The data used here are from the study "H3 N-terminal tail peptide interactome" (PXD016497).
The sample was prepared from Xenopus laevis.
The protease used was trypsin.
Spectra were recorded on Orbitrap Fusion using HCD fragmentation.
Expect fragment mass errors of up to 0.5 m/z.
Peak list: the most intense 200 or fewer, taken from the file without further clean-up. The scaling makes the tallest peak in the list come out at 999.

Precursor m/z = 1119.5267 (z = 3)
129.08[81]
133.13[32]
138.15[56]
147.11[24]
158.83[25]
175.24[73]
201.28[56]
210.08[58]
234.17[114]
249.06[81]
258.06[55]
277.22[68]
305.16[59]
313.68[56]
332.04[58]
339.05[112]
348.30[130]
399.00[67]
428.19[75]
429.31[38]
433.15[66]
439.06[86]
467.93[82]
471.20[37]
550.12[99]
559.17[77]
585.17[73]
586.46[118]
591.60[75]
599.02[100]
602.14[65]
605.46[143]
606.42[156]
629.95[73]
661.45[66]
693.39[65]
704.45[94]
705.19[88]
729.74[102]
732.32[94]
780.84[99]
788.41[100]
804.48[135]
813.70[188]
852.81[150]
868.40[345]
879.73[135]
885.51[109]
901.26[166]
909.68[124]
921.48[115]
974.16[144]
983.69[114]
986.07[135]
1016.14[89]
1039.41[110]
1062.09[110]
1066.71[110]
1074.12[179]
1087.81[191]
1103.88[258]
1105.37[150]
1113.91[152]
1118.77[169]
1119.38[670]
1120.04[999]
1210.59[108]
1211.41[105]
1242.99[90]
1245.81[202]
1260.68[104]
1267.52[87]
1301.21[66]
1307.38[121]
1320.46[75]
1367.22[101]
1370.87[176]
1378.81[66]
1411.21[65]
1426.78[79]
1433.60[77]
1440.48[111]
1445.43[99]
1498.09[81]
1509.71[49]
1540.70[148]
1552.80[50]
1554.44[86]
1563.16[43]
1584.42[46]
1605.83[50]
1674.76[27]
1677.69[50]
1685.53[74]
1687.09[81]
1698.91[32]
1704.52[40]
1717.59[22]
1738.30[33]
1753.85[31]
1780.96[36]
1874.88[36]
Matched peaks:
- y1-H2O, 129.08
- y1, 147.11
- y2, 234.17
- a2, 249.06
- b2, 277.22
- b3, 348.30
- b12++, 693.39
- b15++, 852.81
- y7, 868.40
- b16++, 909.68
- b17++, 974.16
- b19++, 1074.12
- p-H2O+++, 1113.91
- y11, 1210.59
- y23++, 1242.99
- y24++, 1307.38
- b27++, 1498.09
- y28++, 1540.70
- b29++, 1605.83
Top hit: LYAMHQEGNKNVGFDIEAETAAVKDMMESK
Conf.: 0.99
Formula: C143H226N38O49S3
Calculated monoisotopic mass: 3355.5523 Da
Precursor error: +1.8 ppm
Neutral mass: 3355.558 Da
Order taken from the database: L1-Y2, M4-Q6, G8-V12, G13-D15, A18-E19, T20-V23, K24-M27